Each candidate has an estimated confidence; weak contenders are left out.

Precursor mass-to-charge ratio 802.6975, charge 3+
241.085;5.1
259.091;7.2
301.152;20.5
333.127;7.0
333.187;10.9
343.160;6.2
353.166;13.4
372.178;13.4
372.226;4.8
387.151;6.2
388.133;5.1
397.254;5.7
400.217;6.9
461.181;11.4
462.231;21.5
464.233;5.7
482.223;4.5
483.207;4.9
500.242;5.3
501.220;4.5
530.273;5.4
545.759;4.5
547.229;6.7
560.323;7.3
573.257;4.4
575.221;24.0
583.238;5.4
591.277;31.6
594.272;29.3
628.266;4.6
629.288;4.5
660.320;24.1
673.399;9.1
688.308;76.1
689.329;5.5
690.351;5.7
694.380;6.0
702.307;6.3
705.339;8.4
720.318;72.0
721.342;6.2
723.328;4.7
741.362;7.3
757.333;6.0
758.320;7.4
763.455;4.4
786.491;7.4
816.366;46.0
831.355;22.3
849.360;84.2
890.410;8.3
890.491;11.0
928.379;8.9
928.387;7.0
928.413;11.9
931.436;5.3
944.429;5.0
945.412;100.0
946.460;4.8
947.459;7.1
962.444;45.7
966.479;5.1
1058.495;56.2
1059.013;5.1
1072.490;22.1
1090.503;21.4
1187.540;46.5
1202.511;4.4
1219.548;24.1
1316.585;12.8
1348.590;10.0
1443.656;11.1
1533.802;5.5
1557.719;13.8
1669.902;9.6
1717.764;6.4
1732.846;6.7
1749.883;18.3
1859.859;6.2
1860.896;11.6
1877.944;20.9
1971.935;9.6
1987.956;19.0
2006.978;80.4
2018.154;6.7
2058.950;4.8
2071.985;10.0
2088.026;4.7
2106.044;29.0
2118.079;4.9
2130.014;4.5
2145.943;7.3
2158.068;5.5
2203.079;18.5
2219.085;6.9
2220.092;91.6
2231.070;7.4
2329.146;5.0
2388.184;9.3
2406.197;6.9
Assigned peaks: y3 at 333.187; y4 at 462.231; y5 at 591.277; y6 at 720.318; y7 at 849.360; y8 at 962.444; y9 at 1090.503; y9++ at 545.759; y10 at 1219.548; y11 at 1348.590; b2 at 333.127; b3 at 461.181; b4 at 575.221; b5 at 688.308; b6 at 816.366; b7 at 945.412; b8 at 1058.495; b9 at 1187.540; b10 at 1316.585; b12 at 1557.719; y5-H2O at 573.257; y6-H2O at 702.307; y7-H2O at 831.355; y8-H2O at 944.429; y9-H2O at 1072.490; y10-NH3 at 1202.511; y12-H2O at 1443.656; b7-NH3 at 928.387; a4 at 547.229; int EE at 259.091; int ELE at 372.178; int EEQ at 387.151; int EEE at 388.133; int ELEE at 501.220
Candidate: [+57.0215]-M[+15.9949]QQNIQELEEQLEEEESAR (weak)
Neutral mass: 2405.071 Da

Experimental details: The sample comes from Mus musculus. The sample: material: bone marrow myeloma cells; treatment: immunoprecipitation with anti-YBX1 antibody; extract: YBX1 immunoprecipitate, in-gel trypsin digest. Digestion: trypsin. Mass spectrometer Q Exactive HF, fragmentation CID.